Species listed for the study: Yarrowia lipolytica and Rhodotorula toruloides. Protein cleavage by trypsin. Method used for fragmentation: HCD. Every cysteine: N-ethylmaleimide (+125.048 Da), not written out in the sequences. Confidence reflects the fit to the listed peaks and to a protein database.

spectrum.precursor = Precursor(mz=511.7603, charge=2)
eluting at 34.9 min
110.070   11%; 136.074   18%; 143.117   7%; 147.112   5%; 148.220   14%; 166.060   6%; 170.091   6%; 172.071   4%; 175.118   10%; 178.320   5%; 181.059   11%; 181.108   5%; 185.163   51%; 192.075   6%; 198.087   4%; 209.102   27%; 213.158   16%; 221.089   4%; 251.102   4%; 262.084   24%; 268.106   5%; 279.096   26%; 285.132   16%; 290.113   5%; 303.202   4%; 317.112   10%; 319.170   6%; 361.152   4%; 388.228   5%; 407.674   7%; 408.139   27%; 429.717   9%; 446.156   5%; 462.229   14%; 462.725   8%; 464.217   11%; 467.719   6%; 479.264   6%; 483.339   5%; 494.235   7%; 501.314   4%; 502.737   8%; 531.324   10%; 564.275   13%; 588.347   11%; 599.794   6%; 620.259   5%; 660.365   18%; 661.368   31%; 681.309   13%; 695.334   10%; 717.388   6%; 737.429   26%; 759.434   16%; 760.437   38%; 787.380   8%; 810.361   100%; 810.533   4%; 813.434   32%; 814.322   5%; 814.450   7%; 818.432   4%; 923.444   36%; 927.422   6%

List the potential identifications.
VLDDNYGVK
Confidence in the match: 95%

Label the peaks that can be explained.
imm. Y 136.07
y1 147.11
a2 185.16
b2 213.16
y3 303.20
y8++ 462.23
y6 695.33
y7 810.36
y8 923.44
Probable co-eluting peptide: NM[Oxidation]VETAAIR, charge 2, m/z 510.76; its peaks: y1 175.12, b2 262.08, b3 361.15, y5 531.32, y6 660.37, y7 759.43